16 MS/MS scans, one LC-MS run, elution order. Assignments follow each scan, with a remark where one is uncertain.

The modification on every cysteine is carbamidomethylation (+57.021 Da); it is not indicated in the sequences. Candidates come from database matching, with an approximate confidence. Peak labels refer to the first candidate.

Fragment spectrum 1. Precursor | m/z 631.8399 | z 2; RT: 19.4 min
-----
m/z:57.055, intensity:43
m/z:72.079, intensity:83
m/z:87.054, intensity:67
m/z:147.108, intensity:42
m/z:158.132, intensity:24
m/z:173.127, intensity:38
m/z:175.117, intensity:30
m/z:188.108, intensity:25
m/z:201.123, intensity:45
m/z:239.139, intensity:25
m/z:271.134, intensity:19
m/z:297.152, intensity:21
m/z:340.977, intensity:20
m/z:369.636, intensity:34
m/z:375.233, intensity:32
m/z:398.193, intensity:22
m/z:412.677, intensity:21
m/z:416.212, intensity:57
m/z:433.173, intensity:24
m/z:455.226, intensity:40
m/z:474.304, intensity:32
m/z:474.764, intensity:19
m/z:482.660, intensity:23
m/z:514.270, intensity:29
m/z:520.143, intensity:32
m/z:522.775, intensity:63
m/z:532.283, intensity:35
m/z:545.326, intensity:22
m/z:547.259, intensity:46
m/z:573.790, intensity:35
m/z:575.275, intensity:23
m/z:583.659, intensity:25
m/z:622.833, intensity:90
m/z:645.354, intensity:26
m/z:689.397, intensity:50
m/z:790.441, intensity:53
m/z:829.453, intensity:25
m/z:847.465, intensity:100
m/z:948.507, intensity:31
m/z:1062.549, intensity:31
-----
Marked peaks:
175.117,y1 +R
375.233,y3 +TV
474.304,y4 +V
689.397,y7 +GSA
790.441,y8 +T
847.465,y9 +G
948.507,y10 +T
474.764,y10(2+)
1062.549,y11 +N
201.123,b2 +VT
416.212,b4 +NT
829.453,y9-H2O
522.775,y11-H2O(2+)
573.790,y12-NH3(2+)
297.152,b3-H2O
455.226,b5-H2O
173.127,a2
622.833,precursor-H2O(2+)
72.079,Imm-V
87.054,Imm-N
What it could be:
1. VTNTGTGSAVTVR: 99%
Modifications: none
Formula: C51H91N17O20
Precursor mass error: +2.1 ppm
Backbone bonds with an ion: 8 of 12
Stretches of unproven order: V1-T2, G7-A9, T11-V12

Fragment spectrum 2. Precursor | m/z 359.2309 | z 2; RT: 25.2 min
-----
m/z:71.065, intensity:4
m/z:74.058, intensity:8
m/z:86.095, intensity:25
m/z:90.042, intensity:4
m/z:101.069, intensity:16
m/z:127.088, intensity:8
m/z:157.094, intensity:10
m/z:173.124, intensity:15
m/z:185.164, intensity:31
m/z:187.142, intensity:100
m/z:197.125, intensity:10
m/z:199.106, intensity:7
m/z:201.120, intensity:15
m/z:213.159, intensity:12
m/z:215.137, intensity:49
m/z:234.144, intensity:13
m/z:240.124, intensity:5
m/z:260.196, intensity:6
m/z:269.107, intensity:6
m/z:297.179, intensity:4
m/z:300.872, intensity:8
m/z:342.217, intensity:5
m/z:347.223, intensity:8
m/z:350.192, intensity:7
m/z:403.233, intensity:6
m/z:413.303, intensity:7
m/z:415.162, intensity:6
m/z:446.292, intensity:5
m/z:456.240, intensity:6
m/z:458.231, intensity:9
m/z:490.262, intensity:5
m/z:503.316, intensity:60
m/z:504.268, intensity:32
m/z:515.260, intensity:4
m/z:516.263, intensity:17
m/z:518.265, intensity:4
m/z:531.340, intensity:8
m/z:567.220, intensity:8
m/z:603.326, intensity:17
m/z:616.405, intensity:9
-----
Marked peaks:
234.144,y2 +SK
347.223,y3 +I
446.292,y4 +V
503.316,y5 +G
616.405,y6 +I
215.137,b2 +TI
197.125,b2-H2O
187.142,a2
185.164,int. VI-CO
213.159,int. VI
86.095,Imm-L/I
What it could be:
1. TIGVISK: 98%
Modifications: none
Formula: C32H60N8O10
Precursor mass error: +5.6 ppm
Backbone bonds with an ion: 5 of 6
Stretches of unproven order: S6-K7

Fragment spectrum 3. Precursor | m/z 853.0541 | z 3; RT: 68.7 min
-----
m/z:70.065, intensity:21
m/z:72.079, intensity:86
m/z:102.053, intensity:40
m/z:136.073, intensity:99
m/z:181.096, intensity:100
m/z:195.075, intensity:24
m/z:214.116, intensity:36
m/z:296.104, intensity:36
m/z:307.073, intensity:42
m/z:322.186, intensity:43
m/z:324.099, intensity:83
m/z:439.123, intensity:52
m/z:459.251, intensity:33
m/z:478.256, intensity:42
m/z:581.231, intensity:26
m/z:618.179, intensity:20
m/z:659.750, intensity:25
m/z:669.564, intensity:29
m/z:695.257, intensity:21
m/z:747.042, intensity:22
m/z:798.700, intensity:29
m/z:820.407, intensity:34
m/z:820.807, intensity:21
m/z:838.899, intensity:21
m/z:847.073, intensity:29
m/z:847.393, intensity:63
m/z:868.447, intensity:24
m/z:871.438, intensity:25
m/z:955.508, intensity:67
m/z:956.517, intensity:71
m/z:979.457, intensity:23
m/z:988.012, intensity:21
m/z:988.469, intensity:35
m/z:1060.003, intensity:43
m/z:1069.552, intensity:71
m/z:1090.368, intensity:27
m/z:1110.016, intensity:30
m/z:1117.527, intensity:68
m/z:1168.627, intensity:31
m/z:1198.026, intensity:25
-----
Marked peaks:
322.186,y2 +FR
459.251,y3 +H
955.508,y8
478.256,y8(2+)
1069.552,y9 +N
1168.627,y10 +V
820.407,y15(2+)
1060.003,y20(2+)
1117.527,y21(2+) +D
324.099,b2 +YC
439.123,b3 +D
1090.368,b10
979.457,y18-NH3(2+)
296.104,a2
214.116,int. VN
70.065,Imm-P
72.079,Imm-V
102.053,Imm-E
136.073,Imm-Y
956.517,y8+i
What it could be:
1. YCDGSSFTGDVEAVNPATNLHFR: 90%
Modifications: only the fixed ones
Formula: C110H161N31O38S
Precursor mass error: +2.5 ppm
Backbone bonds with an ion: 9 of 22
Stretches of unproven order: Y1-C2, G4-T8, G9-D10, V11-A13, P16-L20, F22-R23

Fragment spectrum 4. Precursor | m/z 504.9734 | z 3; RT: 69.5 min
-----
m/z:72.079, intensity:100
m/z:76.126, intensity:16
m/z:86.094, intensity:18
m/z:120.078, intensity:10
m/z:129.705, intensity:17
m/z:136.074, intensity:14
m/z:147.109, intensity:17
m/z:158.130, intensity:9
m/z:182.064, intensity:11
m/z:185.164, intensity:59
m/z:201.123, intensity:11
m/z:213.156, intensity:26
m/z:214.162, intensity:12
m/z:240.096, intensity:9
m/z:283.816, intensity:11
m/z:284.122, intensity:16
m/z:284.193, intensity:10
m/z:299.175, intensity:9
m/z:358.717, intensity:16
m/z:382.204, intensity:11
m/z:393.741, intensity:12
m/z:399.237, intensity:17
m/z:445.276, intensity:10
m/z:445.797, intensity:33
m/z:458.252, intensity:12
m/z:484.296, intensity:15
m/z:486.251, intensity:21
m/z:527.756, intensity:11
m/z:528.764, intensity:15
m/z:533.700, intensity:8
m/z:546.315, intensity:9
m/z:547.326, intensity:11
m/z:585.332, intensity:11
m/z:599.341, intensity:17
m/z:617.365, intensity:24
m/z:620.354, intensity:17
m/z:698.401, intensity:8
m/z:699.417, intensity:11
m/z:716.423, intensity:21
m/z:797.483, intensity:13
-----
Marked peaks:
445.276,y5
546.315,y6 +T
617.365,y7 +A
716.423,y8 +V
358.717,y8(2+)
213.156,b2 +LV
599.341,b6
698.401,b7 +V
797.483,b8 +V
201.123,y2-NH3
699.417,y8-NH3
585.332,y13-H2O(2+)
185.164,a2
72.079,Imm-V
86.094,Imm-L/I
What it could be:
1. LVLADSVVVATGAVAK: 90%
Modifications: none
Formula: C68H121N17O21
Precursor mass error: +4.0 ppm
Backbone bonds with an ion: 7 of 15
Stretches of unproven order: L1-V2, L3-S6, G12-K16

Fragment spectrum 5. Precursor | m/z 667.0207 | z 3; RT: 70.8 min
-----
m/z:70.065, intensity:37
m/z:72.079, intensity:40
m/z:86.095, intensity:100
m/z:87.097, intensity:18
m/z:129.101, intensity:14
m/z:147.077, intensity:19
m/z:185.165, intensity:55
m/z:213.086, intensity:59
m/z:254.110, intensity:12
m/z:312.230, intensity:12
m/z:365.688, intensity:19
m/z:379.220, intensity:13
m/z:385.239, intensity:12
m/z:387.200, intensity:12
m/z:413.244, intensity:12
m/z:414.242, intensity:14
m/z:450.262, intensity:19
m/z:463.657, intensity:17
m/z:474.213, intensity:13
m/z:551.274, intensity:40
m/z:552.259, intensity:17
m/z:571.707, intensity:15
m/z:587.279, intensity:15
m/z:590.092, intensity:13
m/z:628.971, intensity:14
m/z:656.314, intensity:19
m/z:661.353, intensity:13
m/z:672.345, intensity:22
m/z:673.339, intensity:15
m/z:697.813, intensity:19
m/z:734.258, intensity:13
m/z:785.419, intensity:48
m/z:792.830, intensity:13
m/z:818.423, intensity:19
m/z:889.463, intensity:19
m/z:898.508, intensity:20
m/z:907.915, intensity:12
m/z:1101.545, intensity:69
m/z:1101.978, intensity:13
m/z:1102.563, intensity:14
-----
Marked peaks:
818.423,y8
889.463,y9 +A
1101.545,y11 +PD
551.274,y11(2+)
312.230,b3 +VIV
672.345,b6 +AEC
785.419,b7 +I
898.508,b8 +L
129.101,y1-H2O
185.165,a2
661.353,precursor-NH3(3+)
213.086,int. PD
70.065,Imm-P
72.079,Imm-V
86.095,Imm-L/I
87.097,Imm-L/I+i
What it could be:
1. VIVAECILPDAPDSSLATK: 90%
Modifications: only the fixed ones
Formula: C87H147N21O30S
Precursor mass error: +3.0 ppm
Backbone bonds with an ion: 6 of 18
Stretches of unproven order: V1-V3, A4-C6, P9-D10, P12-K19

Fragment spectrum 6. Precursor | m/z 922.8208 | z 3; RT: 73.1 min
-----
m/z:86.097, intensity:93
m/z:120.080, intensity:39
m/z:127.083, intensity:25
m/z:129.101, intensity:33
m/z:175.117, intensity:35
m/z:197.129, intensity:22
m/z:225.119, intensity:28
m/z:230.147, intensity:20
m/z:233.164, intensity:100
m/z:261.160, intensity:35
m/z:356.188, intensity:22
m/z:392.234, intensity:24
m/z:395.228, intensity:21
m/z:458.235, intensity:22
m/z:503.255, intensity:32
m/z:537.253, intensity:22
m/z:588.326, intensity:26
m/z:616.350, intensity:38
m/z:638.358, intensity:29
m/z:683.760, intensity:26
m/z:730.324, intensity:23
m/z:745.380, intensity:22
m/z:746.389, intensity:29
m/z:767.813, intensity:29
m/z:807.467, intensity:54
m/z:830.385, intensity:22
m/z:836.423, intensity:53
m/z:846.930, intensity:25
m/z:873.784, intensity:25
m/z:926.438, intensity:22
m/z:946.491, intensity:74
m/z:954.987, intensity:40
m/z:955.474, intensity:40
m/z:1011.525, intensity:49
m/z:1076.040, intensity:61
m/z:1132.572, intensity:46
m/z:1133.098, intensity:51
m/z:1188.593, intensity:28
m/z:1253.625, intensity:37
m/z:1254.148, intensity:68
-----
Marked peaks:
175.117,y1 +R
946.491,y9
588.326,y11(2+) +TK
954.987,y18(2+)
1011.525,y19(2+) +L
1076.040,y20(2+) +E
1132.572,y21(2+) +L
1253.625,y24(2+) +GGQ
873.784,y25(3+) +L
261.160,b2 +FL
503.255,b5 +GGQ
616.350,b6 +L
745.380,b7 +E
955.474,b9-H2O
233.164,a2
230.147,int. TK
356.188,int. LGGQ
86.097,Imm-L/I
120.080,Imm-F
What it could be:
1. FLGGQLELDADGYIVTKPGTTQTSVR: 90%
Modifications: none
Formula: C122H196N32O41
Precursor mass error: +6.1 ppm
Backbone bonds with an ion: 9 of 25
Stretches of unproven order: G3-Q5, D9-V15, T16-K17, P18-V25

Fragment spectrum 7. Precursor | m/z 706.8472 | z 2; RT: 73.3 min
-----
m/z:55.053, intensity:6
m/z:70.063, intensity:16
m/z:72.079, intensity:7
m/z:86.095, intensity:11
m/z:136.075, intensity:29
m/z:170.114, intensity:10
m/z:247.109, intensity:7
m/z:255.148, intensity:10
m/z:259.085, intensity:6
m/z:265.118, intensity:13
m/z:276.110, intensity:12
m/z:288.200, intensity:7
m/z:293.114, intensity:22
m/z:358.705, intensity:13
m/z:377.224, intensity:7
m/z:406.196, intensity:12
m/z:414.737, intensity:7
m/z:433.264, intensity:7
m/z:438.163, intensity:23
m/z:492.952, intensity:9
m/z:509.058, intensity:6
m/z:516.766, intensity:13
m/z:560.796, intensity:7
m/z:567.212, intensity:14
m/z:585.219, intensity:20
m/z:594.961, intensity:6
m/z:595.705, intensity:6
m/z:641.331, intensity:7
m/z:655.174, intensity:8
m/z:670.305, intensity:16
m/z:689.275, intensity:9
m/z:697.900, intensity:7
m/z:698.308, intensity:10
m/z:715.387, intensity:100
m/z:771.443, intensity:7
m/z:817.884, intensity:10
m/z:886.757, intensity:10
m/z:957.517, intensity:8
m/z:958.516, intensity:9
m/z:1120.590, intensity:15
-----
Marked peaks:
288.200,y2 +LR
715.387,y6
414.737,y7(2+) +I
957.517,y8 +E
1120.590,y9 +Y
560.796,y9(2+)
293.114,b2 +EY
585.219,b4 +YE
698.308,b5 +I
438.163,b3-H2O
567.212,b4-H2O
265.118,a2
670.305,a5
406.196,int. YEI
70.063,Imm-P
86.095,Imm-L/I
136.075,Imm-Y
958.516,y8+i
What it could be:
1. EYYEIPWGSLR: 99%
Modifications: none
Formula: C67H93N15O19
Precursor mass error: +1.9 ppm
Backbone bonds with an ion: 5 of 10
Stretches of unproven order: E1-Y2, P6-S9, L10-R11

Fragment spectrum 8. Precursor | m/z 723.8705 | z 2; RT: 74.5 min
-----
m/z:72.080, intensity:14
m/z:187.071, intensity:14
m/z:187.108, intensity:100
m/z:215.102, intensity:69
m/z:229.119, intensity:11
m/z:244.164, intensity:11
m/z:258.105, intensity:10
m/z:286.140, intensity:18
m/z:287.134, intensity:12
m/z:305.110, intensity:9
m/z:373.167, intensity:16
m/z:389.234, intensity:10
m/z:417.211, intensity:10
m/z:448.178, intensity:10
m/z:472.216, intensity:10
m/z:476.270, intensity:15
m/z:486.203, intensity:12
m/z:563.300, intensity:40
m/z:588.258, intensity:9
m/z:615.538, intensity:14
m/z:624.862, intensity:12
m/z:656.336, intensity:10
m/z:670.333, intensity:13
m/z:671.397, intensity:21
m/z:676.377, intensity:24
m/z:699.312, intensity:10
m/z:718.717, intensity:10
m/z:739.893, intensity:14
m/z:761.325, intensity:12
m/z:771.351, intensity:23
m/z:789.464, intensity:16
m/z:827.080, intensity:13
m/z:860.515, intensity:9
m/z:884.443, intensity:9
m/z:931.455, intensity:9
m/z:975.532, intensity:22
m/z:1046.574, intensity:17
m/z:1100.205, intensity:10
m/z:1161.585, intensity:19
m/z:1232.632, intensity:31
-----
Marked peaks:
389.234,y3 +LEK
476.270,y4 +S
563.300,y5 +S
676.377,y6 +I
789.464,y7 +L
860.515,y8 +A
975.532,y9 +D
1046.574,y10 +A
1161.585,y11 +D
1232.632,y12 +A
215.102,b2 +DV
286.140,b3 +A
771.351,b8
884.443,b9 +I
187.108,a2
187.071,int. AD
72.080,Imm-V
What it could be:
1. DVADADALISSLEK: 99%
Modifications: none
Formula: C61H103N15O25
Precursor mass error: +1.0 ppm
Backbone bonds with an ion: 10 of 13
Stretches of unproven order: D1-V2, L12-K14

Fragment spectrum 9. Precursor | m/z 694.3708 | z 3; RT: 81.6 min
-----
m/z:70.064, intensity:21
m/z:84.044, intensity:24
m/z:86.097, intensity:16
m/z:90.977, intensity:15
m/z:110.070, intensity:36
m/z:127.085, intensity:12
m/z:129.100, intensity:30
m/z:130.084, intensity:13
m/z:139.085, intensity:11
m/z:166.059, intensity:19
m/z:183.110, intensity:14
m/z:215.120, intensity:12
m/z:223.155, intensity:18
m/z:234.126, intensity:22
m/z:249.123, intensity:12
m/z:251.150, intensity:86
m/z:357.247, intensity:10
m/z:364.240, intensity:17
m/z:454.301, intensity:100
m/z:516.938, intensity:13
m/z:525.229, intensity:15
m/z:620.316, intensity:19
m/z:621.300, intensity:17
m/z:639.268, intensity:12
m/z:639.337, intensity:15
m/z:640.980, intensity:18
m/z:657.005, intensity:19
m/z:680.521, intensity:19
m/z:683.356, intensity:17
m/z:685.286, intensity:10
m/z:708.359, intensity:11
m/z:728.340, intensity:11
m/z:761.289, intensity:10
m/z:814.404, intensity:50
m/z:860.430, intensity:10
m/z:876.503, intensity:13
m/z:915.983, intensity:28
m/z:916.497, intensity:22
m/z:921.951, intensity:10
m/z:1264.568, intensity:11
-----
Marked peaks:
357.247,y3 +PIK
454.301,y4 +P
915.983,y15(2+)
251.150,b2 +LH
364.240,b3 +L
814.404,b13(2+)
130.084,y1-NH3
223.155,a2
70.064,Imm-P
84.044,Imm-E-H2O
86.097,Imm-L/I
110.070,Imm-H
What it could be:
1. LHLFELEEEMKIDPPIK: 90%
Modifications: none
Formula: C96H153N21O28S
Precursor mass error: -0.4 ppm
Backbone bonds with an ion: 4 of 16
Stretches of unproven order: L1-H2, F4-D13, P15-K17

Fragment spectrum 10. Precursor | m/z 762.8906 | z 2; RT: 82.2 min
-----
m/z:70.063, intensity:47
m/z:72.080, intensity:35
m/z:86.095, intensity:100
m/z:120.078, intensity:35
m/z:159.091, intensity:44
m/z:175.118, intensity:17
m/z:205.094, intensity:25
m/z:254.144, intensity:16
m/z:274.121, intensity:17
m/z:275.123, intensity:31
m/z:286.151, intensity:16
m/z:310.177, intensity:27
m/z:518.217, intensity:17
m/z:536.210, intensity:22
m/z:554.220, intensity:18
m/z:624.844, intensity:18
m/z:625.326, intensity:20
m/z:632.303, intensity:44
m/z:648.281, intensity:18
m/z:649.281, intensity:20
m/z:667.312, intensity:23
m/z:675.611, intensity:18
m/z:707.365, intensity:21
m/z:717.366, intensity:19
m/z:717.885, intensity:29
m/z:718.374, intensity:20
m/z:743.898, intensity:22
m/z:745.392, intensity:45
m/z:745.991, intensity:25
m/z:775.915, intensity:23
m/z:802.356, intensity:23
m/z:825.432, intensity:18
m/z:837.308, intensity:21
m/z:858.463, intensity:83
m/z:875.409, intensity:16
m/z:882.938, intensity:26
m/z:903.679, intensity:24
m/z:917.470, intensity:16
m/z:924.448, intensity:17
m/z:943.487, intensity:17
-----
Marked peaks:
175.118,y1 +R
632.303,y5
745.392,y6 +L
858.463,y7 +L
205.094,b2 +FG
554.220,b5 +SFD
667.312,b6 +I
274.121,b3-H2O
536.210,b5-H2O
72.080,Imm-V
86.095,Imm-L/I
120.078,Imm-F
What it could be:
1. FGSFDILLDNEVR: 99%
Modifications: none
Formula: C69H105N17O22
Precursor mass error: +3.0 ppm
Backbone bonds with an ion: 6 of 12
Stretches of unproven order: F1-G2, S3-D5, D9-V12

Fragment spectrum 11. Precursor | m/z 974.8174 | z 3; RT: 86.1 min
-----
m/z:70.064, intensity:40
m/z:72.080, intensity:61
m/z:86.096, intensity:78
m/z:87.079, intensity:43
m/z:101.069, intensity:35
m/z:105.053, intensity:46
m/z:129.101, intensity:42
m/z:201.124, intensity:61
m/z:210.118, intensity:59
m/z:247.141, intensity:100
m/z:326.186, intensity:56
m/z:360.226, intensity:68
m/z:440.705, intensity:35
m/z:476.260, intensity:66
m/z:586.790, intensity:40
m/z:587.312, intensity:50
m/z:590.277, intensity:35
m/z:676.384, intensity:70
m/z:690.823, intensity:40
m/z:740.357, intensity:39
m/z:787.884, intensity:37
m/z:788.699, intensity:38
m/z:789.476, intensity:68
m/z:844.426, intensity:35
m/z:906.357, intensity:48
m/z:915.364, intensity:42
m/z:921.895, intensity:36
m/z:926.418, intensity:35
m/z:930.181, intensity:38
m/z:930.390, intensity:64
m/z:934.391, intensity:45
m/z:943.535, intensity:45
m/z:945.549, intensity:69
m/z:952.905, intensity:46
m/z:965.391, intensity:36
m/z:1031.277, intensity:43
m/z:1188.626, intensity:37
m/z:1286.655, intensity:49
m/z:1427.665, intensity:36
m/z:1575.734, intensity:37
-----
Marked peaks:
476.260,y4
676.384,y6 +TV
789.476,y7 +L
945.549,y9 +GV
1188.626,y11 +QD
740.357,y13(2+) +MC
247.141,b2 +FV
360.226,b3 +L
129.101,y1-H2O
70.064,Imm-P
72.080,Imm-V
86.096,Imm-L/I
101.069,Imm-Q
What it could be:
1. FVLPENANTDAISAMCQDGVLTVTVEK: 90%
Modifications: only the fixed ones
Formula: C125H204N32O44S2
Precursor mass error: +5.2 ppm
Backbone bonds with an ion: 8 of 26
Stretches of unproven order: F1-V2, P4-A14, M15-C16, Q17-D18, G19-V20, T22-V23, T24-K27

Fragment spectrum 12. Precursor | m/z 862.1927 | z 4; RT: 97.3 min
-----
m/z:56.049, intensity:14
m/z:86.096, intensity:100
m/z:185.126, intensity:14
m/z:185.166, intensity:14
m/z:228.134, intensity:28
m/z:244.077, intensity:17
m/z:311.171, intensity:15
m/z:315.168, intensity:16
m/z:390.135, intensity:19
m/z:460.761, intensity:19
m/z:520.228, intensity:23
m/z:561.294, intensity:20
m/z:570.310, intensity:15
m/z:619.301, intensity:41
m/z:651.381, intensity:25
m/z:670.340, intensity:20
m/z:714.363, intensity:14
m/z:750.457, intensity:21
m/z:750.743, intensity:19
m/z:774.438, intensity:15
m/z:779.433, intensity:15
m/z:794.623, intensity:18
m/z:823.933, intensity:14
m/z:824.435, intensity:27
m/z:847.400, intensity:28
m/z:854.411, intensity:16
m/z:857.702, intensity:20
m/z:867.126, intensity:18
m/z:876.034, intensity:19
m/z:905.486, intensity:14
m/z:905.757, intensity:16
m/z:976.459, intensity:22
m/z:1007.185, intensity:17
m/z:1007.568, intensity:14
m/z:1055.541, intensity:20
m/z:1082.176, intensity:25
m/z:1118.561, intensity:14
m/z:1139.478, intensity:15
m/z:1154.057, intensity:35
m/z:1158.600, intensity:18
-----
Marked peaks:
520.228,y4
619.301,y5 +V
847.400,y7 +DI
976.459,y8 +E
1118.561,y18(2+)
1154.057,y19(2+) +A
185.126,b2 +AL
651.381,b7
750.457,b8 +V
570.310,b11(2+) +CTQ
670.340,b13(2+) +AE
867.126,b23(3+)
561.294,b11-H2O(2+)
857.702,precursor-H2O(4+)
311.171,int. PGGV
86.096,Imm-L/I
What it could be:
1. ALRPGGVVCTQAESIWLHMHIIEDIVANCR: 90%
Modifications: only the fixed ones
Formula: C149H241N45O43S3
Precursor mass error: +5.8 ppm
Backbone bonds with an ion: 10 of 29
Stretches of unproven order: A1-L2, R3-V7, C9-Q11, S14-I22, D24-I25, A27-R30

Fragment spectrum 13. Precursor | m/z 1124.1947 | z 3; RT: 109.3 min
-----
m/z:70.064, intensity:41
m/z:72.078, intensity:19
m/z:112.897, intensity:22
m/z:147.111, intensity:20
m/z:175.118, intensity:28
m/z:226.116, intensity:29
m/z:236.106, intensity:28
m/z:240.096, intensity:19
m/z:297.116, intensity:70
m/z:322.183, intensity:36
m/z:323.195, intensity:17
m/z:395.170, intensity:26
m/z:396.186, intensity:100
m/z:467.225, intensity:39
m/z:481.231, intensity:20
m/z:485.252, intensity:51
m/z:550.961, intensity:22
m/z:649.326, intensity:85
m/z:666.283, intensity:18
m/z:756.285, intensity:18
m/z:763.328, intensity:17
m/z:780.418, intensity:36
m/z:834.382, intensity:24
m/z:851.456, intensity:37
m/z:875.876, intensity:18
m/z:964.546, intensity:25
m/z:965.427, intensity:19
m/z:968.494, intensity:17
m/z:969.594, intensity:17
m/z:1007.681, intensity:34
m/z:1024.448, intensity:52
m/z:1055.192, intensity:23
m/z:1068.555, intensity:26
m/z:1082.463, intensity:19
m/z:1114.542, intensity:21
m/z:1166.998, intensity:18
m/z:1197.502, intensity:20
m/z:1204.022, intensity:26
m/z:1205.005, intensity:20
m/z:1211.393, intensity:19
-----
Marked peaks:
175.118,y1 +R
322.183,y2 +F
485.252,y3 +Y
763.328,y5 +DY
834.382,y6 +A
1197.502,y9 +AEY
1024.448,y16(2+)
1204.022,y20(2+)
226.116,b3 +AGP
1166.998,y19-NH3(2+)
70.064,Imm-P
72.078,Imm-V
What it could be:
1. AGPAVASILAIGTSNPSNYFNQAEYADYYFR: 90%
Modifications: none
Formula: C154H220N38O48
Precursor mass error: -9.5 ppm
Backbone bonds with an ion: 9 of 30
Stretches of unproven order: A1-P3, A4-I11, G12-N15, P16-Q22, A23-Y25, D27-Y28

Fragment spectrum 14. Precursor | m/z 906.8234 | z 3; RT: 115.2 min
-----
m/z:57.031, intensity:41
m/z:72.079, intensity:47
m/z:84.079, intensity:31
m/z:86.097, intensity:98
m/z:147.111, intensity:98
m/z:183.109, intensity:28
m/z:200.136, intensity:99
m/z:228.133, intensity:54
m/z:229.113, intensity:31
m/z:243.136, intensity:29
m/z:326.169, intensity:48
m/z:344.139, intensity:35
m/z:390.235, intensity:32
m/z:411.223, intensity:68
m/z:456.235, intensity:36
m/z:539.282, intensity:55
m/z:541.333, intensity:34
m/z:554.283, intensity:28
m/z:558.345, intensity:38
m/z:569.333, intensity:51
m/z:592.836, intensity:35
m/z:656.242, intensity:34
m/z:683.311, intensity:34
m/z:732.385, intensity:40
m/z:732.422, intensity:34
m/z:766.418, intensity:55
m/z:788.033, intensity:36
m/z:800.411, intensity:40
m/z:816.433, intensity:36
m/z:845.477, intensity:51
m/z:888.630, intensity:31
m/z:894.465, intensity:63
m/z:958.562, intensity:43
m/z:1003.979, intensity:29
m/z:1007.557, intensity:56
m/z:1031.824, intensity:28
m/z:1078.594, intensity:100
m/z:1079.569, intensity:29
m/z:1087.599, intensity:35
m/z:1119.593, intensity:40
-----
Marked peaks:
147.111,y1 +K
411.223,y3 +TY
539.282,y4 +Q
766.418,y6 +NL
894.465,y7 +Q
1007.557,y8 +I
1078.594,y9 +A
816.433,y14(2+)
228.133,b2 +NI
569.333,b5 +EVL
732.385,b6 +Y
845.477,b7 +L
958.562,b8 +I
1087.599,b9 +E
200.136,a2
541.333,a5
326.169,int. PID
390.235,int. LYL
554.283,int. PIDEV
72.079,Imm-V
86.097,Imm-L/I
What it could be:
1. NIEVLYLIEPIDEVAIQNLQTYK: 99%
Modifications: none
Formula: C125H200N28O39
Precursor mass error: -1.6 ppm
Backbone bonds with an ion: 13 of 22
Stretches of unproven order: N1-I2, E3-L5, P10-V14, N18-L19, T21-Y22

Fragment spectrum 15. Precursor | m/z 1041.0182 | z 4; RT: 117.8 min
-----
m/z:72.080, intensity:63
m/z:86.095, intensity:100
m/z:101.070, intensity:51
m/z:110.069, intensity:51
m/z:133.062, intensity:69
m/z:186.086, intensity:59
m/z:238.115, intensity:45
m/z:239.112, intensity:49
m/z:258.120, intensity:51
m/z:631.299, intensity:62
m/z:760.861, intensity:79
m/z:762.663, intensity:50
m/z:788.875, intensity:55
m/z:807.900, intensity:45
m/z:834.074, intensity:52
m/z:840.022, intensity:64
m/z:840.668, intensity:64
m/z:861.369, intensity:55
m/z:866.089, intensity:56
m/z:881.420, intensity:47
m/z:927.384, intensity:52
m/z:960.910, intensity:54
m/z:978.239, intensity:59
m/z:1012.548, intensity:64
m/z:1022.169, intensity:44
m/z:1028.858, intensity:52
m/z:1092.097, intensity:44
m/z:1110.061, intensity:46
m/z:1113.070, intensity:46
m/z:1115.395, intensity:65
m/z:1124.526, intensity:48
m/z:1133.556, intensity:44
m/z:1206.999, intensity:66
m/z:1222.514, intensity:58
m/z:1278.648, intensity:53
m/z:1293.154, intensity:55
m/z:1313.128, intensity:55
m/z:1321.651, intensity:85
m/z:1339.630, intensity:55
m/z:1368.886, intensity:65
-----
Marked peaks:
631.299,y5
1133.556,y20(2+)
1124.526,y20-H2O(2+)
927.384,b9-H2O
72.080,Imm-V
86.095,Imm-L/I
110.069,Imm-H
What it could be:
1. AFHNESGTTPSRMVLGPLPGNISYMRNALSSLMEPETR: 55%
2. QKVESELSSICSDIMNVIDEHLIPSATAGESTVFYYK: 5%
Different peptides fit this precursor.

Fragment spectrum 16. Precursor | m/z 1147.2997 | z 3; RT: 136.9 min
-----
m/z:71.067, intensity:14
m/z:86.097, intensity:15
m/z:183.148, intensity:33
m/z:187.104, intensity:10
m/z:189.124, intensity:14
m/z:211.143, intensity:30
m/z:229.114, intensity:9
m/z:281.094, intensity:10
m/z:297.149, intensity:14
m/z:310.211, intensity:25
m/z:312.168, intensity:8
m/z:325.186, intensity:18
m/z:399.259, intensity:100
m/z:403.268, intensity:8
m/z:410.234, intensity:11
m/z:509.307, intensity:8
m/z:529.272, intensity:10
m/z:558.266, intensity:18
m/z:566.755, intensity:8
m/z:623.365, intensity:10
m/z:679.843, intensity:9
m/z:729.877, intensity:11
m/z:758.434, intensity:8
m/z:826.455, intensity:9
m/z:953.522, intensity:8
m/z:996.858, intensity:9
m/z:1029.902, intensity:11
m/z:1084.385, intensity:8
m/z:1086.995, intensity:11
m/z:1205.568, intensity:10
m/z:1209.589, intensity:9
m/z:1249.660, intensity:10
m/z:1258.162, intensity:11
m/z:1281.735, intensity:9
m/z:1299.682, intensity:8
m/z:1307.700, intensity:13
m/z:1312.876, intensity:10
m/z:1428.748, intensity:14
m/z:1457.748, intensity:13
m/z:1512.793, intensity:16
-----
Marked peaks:
189.124,y2 +VA
399.259,y4 +PI
1457.748,b14
1258.162,b25(2+)
1307.700,b26(2+) +V
1249.660,b25-NH3(2+)
1512.793,b30-NH3(2+)
310.211,int. VPI
325.186,int. GPGL
86.097,Imm-L/I
What it could be:
1. KSTTGDGLEWGVLLGFGPGLTVETVVLQSVPIVA: 60%

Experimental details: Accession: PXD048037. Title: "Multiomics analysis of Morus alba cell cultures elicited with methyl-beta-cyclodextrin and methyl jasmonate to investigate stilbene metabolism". The sample analysed here came from Morus alba. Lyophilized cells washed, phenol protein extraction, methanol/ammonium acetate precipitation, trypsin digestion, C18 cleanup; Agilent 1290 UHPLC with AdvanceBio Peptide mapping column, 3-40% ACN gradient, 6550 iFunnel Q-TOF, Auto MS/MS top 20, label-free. The sample: material: suspension culture cells; extract: total protein, phenol extraction, tryptic digest; time: 48 h. Digestion of the proteins employed trypsin. Setup: 6550 iFunnel Q-TOF LC/MS, CID.